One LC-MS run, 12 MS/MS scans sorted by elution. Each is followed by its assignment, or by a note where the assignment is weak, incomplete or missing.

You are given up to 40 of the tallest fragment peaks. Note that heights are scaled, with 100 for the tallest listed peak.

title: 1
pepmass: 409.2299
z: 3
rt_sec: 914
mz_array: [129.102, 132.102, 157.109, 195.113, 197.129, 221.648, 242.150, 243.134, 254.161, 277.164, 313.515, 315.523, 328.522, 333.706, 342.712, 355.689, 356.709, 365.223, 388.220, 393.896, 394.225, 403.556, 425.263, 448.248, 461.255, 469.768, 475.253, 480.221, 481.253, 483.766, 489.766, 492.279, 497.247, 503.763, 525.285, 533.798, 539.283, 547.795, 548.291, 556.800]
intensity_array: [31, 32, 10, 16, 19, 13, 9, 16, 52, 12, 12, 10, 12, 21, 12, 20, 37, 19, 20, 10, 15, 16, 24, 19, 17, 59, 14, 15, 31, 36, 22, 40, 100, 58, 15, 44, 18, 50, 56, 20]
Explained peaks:
497.25,b4
254.16,b2
547.80,b10(2+)
356.71,y7-NH3(2+)
483.77,b9(2+)
132.10,y1
388.22,y4
355.69,b6(2+)
365.22,y7(2+)
448.25,b8(2+)
539.28,b10-NH3(2+)
403.56,prec-NH3(3+)
243.13,y2-NH3
480.22,b4-NH3
475.25,b9-NH3(2+)
242.15,y2-H2O
Assignment: RPQDGRKGAQL
Conf.: 0.99
Intensity explained: 45%; Backbone bonds with an ion: 7 of 10; Measured neutral mass: 1224.668 Da; Order not fixed by the main ion series: R1-P2, Q3-D4, G5-R6

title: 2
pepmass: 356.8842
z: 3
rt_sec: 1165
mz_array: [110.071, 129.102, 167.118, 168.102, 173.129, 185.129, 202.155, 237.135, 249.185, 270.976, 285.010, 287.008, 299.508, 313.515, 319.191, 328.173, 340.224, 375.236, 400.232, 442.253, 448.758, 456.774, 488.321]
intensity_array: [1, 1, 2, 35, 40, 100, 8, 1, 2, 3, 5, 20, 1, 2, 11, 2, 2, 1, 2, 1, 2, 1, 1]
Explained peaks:
328.17,b3
488.32,y4
456.77,y8(2+)
Assignment: RGNPRVTRL
Conf.: 0.90
Intensity explained: 2%; Backbone bonds with an ion: 3 of 8; Measured neutral mass: 1067.631 Da; Order not fixed by the main ion series: G2-N3, P4-R5, V6-L9

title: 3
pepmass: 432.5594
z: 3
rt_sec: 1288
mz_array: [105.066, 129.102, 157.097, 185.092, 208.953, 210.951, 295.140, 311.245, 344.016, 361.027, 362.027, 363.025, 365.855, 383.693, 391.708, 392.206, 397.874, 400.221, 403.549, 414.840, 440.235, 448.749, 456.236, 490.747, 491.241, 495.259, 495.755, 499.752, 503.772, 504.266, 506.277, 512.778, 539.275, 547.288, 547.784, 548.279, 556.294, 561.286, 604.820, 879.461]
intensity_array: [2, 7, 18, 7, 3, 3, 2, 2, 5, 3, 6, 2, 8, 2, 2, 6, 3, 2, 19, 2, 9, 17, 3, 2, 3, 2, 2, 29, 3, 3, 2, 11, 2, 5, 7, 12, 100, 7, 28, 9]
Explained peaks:
556.29,y9(2+)
604.82,y10(2+)
403.55,y10(3+)
157.10,a2
448.75,y7(2+)
512.78,y8(2+)
879.46,y7-NH3
440.24,y7-NH3(2+)
547.78,y9-NH3(2+)
185.09,b2
547.29,y9-H2O(2+)
504.27,y8-NH3(2+)
503.77,y8-H2O(2+)
506.28,y4
539.28,b9(2+)
400.22,y6(2+)
391.71,y6-NH3(2+)
Assignment: SPSQPHRRMSL
Conf.: 0.99
Intensity explained: 68%; Backbone bonds with an ion: 7 of 10; Measured neutral mass: 1294.656 Da; Order not fixed by the main ion series: H6-R7, R8-M9, S10-L11

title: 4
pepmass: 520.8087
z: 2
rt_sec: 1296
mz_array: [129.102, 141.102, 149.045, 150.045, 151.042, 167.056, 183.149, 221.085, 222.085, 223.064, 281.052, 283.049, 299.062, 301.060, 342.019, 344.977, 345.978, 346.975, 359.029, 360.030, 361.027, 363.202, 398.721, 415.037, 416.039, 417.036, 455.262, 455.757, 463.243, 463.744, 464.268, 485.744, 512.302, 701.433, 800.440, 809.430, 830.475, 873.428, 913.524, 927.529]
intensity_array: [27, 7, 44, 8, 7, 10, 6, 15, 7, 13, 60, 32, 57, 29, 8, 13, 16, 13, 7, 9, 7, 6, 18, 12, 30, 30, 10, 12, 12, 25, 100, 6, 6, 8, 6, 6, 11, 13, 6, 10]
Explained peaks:
464.27,y8(2+)
455.76,y8-NH3(2+)
830.48,y7
455.26,b8(2+)
927.53,y8
701.43,y6
183.15,a2
512.30,prec-NH3(2+)
Assignment: LPENKKQAL
Conf.: 0.99
Intensity explained: 23%; Backbone bonds with an ion: 4 of 8; Measured neutral mass: 1039.603 Da; Order not fixed by the main ion series: N4-A8

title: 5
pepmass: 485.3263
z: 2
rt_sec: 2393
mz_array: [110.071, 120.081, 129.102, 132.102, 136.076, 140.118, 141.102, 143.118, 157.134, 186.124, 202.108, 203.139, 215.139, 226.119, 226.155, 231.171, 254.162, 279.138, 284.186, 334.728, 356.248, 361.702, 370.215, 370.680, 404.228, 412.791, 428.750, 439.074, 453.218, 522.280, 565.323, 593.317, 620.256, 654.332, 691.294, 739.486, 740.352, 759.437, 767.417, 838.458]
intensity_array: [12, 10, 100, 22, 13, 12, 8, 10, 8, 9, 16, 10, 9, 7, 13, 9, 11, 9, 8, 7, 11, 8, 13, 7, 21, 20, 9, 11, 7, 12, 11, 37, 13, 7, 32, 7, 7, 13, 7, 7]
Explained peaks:
231.17,y2
226.12,b2-NH3
739.49,b7
Assignment: KNVGKVLLV
Conf.: 0.60
Close rivals: KKVAQLAVI [0.10]; another sequence or form [0.30]
More than one peptide fits the precursor and some of the fragments.
Measured neutral mass: 968.638 Da

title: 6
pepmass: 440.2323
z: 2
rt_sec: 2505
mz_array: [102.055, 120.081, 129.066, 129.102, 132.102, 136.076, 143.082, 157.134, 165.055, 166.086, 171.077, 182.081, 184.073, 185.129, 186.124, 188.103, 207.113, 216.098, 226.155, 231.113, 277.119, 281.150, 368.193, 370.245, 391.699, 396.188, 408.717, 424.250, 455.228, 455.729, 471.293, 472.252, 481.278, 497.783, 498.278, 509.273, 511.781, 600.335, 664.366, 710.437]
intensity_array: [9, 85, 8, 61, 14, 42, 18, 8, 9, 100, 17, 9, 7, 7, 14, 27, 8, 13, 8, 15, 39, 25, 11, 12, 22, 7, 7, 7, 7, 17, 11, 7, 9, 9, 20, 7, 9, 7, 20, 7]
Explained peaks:
166.09,y1
120.08,F immonium
277.12,y2-H2O
188.10,a2
664.37,y6
186.12,int GK
216.10,b2
370.25,int GKAL
102.06,E immonium
157.13,int AL-CO
185.13,int AL
472.25,b5
455.23,b5-NH3
Assignment: NTGKALEF
Conf.: 0.90
Intensity explained: 47%; Backbone bonds with an ion: 3 of 7; Measured neutral mass: 878.450 Da; Order not fixed by the main ion series: N1-T2, G3-A5, L6-E7

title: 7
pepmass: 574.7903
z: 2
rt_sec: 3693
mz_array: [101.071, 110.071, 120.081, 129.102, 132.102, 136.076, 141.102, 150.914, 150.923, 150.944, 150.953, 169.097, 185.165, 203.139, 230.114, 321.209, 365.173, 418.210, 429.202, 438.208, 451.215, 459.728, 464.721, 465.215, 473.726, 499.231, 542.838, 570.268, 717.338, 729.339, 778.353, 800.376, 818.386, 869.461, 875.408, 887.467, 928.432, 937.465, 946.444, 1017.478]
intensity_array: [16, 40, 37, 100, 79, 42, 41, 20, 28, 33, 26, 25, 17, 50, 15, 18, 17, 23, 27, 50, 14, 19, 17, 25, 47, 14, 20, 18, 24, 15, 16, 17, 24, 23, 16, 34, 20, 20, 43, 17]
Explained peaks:
132.10,y1
203.14,y2
473.73,b8(2+)
946.44,b8
136.08,Y immonium
141.10,a2
110.07,H immonium
120.08,F immonium
465.22,b8-NH3(2+)
169.10,b2
717.34,b6
818.39,b7
928.43,b8-H2O
570.27,b5
1017.48,b9
800.38,b7-H2O
464.72,b8-H2O(2+)
101.07,Q immonium
230.11,int TQ
499.23,int PYTH
Assignment: APYTHFTQAL
Conf.: 0.99
Intensity explained: 53%; Backbone bonds with an ion: 6 of 9; Measured neutral mass: 1147.566 Da; Order not fixed by the main ion series: A1-P2, Y3-H5

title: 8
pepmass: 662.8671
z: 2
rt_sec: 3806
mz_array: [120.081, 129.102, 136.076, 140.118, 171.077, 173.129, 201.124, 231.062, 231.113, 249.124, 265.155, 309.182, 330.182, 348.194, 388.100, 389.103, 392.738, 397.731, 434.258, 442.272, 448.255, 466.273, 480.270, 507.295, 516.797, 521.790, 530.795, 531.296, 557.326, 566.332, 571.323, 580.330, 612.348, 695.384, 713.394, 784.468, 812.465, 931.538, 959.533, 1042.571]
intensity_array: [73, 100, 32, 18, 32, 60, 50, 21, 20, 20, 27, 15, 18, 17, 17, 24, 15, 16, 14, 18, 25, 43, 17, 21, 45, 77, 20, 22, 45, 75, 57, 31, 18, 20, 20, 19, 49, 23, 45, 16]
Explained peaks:
521.79,b9-H2O(2+)
120.08,F immonium
571.32,b10-H2O(2+)
812.47,b7
959.53,b8
580.33,b10(2+)
265.16,y2
931.54,a8
531.30,b9(2+) isotope
713.39,b6
530.80,b9(2+)
695.38,b6-H2O
784.47,a7
612.35,b5
348.19,y3-H2O
480.27,b8(2+)
1042.57,b9-H2O
397.73,b7-H2O(2+)
Assignment: RPTEKTVFTVF
Conf.: 0.99
Intensity explained: 44%; Backbone bonds with an ion: 6 of 10; Measured neutral mass: 1323.720 Da; Order not fixed by the main ion series: R1-K5

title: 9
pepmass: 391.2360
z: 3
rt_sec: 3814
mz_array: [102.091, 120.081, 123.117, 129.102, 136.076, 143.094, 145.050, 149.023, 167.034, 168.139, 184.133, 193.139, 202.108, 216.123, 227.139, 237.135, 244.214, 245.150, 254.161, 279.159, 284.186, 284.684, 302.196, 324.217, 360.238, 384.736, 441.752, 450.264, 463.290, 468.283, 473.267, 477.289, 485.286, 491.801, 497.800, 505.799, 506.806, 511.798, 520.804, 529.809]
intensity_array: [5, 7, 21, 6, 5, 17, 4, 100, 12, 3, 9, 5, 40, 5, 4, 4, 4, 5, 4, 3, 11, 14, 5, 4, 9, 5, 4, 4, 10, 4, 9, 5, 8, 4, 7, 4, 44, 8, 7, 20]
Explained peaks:
529.81,y9(2+)
360.24,b6(2+)
511.80,b9-H2O(2+)
120.08,F immonium
520.80,b9(2+)
477.29,b8(2+)
468.28,b8-H2O(2+)
Assignment: LPRVPRFSSL
Conf.: 0.90
Intensity explained: 13%; Backbone bonds with an ion: 4 of 9; Measured neutral mass: 1170.686 Da; Order not fixed by the main ion series: P2-R6, F7-S8

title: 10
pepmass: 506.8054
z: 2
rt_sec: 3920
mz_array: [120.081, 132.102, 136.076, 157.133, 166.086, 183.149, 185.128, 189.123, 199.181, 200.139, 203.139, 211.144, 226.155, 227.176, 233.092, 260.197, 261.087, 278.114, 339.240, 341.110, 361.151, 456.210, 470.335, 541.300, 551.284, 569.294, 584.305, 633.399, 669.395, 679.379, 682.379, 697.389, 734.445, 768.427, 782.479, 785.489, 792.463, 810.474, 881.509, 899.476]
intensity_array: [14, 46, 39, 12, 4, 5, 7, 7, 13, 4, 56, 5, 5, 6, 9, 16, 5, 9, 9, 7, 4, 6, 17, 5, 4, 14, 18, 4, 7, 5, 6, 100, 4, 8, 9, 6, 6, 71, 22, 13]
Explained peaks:
697.39,b6
810.47,b7
203.14,y2
132.10,y1
881.51,b8
584.31,b5
199.18,a2
782.48,a7
768.43,y7-H2O
185.13,y2-H2O
669.40,a6
227.18,b2
792.46,b7-H2O
679.38,b6-H2O
Assignment: LINQDLIAL
Conf.: 0.80
Close rivals: KPTEGALIAL [0.10]
More than one peptide fits the precursor and some of the fragments.
Measured neutral mass: 1011.596 Da

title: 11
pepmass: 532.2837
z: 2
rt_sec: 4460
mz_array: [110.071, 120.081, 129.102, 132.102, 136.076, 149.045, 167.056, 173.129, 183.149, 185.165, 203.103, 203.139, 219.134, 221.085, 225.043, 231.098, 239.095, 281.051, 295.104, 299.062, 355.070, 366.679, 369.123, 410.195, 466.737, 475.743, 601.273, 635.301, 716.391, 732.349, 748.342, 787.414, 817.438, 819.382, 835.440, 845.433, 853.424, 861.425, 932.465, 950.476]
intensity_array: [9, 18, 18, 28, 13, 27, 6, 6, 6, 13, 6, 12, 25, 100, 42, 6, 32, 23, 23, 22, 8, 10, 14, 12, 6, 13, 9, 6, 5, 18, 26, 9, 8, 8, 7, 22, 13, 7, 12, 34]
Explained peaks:
950.48,y8
132.10,y1
219.13,y2
845.43,b7
732.35,int PARMFE
120.08,F immonium
475.74,y8(2+)
853.42,y7
932.47,b8
817.44,a7
183.15,a2
466.74,b8(2+)
716.39,b6
Assignment: LPARMFESL
Conf.: 0.99
Intensity explained: 30%; Backbone bonds with an ion: 5 of 8; Measured neutral mass: 1062.553 Da; Order not fixed by the main ion series: A3-F6

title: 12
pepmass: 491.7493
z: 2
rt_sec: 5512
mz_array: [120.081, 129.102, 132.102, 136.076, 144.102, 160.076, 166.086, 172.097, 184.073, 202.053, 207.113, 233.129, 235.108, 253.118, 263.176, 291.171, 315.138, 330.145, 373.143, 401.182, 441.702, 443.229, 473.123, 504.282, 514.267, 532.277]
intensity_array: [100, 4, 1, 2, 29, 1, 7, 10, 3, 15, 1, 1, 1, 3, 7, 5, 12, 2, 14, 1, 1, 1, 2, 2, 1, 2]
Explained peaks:
120.08,F immonium
166.09,y1
253.12,y2
532.28,b5
504.28,a5
136.08,Y immonium
514.27,b5-H2O
401.18,b4-H2O
235.11,y2-H2O
Assignment: APYSLPTSF
Conf.: 0.90
Intensity explained: 52%; Backbone bonds with an ion: 3 of 8; Measured neutral mass: 981.484 Da; Order not fixed by the main ion series: A1-L5, P6-T7

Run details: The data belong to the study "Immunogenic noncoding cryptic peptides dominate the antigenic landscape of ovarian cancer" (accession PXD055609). organism=Homo sapiens. Experimental condition: clinical group: metastatic ovarian cancer; extract: HLA class I immunopeptidome. Measurement was carried out with no protease digestion. Instrument = Orbitrap Eclipse; fragmentation = HCD.